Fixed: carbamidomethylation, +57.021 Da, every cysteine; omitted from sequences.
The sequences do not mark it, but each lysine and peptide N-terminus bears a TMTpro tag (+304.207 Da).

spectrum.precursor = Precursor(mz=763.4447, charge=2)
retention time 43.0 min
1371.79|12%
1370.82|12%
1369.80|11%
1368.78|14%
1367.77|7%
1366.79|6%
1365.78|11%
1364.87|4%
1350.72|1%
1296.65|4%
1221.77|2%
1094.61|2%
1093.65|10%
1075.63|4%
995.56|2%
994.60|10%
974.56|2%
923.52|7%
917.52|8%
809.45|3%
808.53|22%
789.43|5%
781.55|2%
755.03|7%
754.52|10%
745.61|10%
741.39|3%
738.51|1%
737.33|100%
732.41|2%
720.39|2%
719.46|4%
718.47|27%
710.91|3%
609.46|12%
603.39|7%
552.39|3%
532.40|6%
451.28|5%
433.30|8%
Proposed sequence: QVADAQGTK (secure)
Molecular formula: C53[13C]14H114N14[15N]4O21; Theoretical neutral mass: 1524.8757 Da; Precursor mass error: -0.6 ppm; Share of listed intensity explained: 65%; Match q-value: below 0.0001; Taxon: Streptomyces formicae
Marked peaks: 451.28 [y1] | 552.39 [y2] | 609.46 [y3] | 737.33 [y4] | 808.53 [y5] | 923.52 [y6] | 994.60 [y7] | 1093.65 [y8] | 532.40 [b2] | 603.39 [b3] | 718.47 [b4] | 789.43 [b5] | 917.52 [b6] | 974.56 [b7] | 754.52 [p-H2O 2+] | 738.51 [y4 iso1] | 809.45 [y5 iso1] | 995.56 [y7 iso1] | 1094.61 [y8 iso1]

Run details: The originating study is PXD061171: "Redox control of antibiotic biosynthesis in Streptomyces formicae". Organism(s): Streptomyces formicae. Enzymatic digestion was performed using trypsin. The instrument in this experiment was Orbitrap Eclipse; ions were fragmented by CID. Fragment masses are of low resolution, good to about 0.5 m/z.